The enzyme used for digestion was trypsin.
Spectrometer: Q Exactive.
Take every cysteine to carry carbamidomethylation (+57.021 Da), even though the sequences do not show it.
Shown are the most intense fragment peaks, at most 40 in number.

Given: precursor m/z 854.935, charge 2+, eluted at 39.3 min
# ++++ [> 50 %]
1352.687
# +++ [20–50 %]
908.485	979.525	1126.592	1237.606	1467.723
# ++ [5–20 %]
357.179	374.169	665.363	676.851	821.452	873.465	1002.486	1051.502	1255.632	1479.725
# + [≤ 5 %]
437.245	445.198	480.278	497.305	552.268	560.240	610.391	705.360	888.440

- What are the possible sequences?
  AAVDPEFASGVIDVYR
Confidence in the match: secure, 99%
Close rivals: none found

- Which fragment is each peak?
  y3+	437.245
y5+	665.363
y7+	821.452
y8+	908.485
y9+	979.525
y10+	1126.592
y11+	1255.632
y12+	1352.687
y12++	676.851
y13+	1467.723
b4+	357.179
internal PEF	374.169